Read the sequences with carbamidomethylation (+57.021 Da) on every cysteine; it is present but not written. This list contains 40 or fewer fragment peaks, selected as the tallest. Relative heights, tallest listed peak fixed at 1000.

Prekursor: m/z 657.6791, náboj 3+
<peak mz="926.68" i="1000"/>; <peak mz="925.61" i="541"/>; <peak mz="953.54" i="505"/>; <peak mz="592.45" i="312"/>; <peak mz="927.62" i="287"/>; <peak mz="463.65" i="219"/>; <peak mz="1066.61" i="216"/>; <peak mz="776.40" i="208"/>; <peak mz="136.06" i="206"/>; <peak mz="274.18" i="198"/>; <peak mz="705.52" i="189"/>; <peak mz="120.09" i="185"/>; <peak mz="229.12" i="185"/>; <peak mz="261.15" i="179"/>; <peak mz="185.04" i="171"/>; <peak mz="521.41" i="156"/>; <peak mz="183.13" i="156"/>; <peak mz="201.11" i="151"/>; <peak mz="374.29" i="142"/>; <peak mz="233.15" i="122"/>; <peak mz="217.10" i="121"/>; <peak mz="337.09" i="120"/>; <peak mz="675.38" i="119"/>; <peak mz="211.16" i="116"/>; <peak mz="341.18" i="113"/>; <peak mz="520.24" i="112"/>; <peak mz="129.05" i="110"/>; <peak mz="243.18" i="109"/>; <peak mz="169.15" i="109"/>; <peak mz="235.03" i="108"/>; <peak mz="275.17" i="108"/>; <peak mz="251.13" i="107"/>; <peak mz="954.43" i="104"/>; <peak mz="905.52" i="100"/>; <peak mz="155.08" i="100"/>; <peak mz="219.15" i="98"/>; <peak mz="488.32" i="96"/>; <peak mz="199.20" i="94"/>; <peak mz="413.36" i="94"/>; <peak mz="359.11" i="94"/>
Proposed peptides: {"KGQVFDYDLEALAFINK": "99%"}
Modified residues: none
Molecular formula: C92H139N21O27
Calculated monoisotopic mass: 1970.0149 Da
Mass error: +0.3 ppm
Matched intensity: 39%
From protein: 2-isopropylmalate synthase (leuA, Q9ZEY8)
Position in protein: 367-383
Peak annotations:
<peak mz="926.68" i="1000"/> "unassigned"; <peak mz="925.61" i="541"/> "unassigned"; <peak mz="953.54" i="505"/> "b8"; <peak mz="592.45" i="312"/> "y5"; <peak mz="927.62" i="287"/> "unassigned"; <peak mz="463.65" i="219"/> "unassigned"; <peak mz="1066.61" i="216"/> "b9"; <peak mz="776.40" i="208"/> "y7"; <peak mz="136.06" i="206"/> "Imm-Y"; <peak mz="274.18" i="198"/> "unassigned"; <peak mz="705.52" i="189"/> "y6"; <peak mz="120.09" i="185"/> "Imm-F"; <peak mz="229.12" i="185"/> "unassigned"; <peak mz="261.15" i="179"/> "y2"; <peak mz="185.04" i="171"/> "unassigned"; <peak mz="521.41" i="156"/> "y4"; <peak mz="183.13" i="156"/> "unassigned"; <peak mz="201.11" i="151"/> "unassigned"; <peak mz="374.29" i="142"/> "y3"; <peak mz="233.15" i="122"/> "unassigned"; <peak mz="217.10" i="121"/> "unassigned"; <peak mz="337.09" i="120"/> "unassigned"; <peak mz="675.38" i="119"/> "b6"; <peak mz="211.16" i="116"/> "unassigned"; <peak mz="341.18" i="113"/> "unassigned"; <peak mz="520.24" i="112"/> "unassigned"; <peak mz="129.05" i="110"/> "unassigned"; <peak mz="243.18" i="109"/> "y2-H2O"; <peak mz="169.15" i="109"/> "b2-NH3"; <peak mz="235.03" i="108"/> "unassigned"; <peak mz="275.17" i="108"/> "unassigned"; <peak mz="251.13" i="107"/> "unassigned"; <peak mz="954.43" i="104"/> "b8 13C"; <peak mz="905.52" i="100"/> "y8"; <peak mz="155.08" i="100"/> "unassigned"; <peak mz="219.15" i="98"/> "unassigned"; <peak mz="488.32" i="96"/> "unassigned"; <peak mz="199.20" i="94"/> "unassigned"; <peak mz="413.36" i="94"/> "b4"; <peak mz="359.11" i="94"/> "unassigned"

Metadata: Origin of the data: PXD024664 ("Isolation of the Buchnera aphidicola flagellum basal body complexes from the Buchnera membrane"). Sampled organism(s): Buchnera aphidicola str. APS (Acyrthosiphon pisum). Proteins were subjected to digestion with trypsin. Source instrument: Orbitrap Fusion. MS2 resolution: low (0.5 m/z tolerance).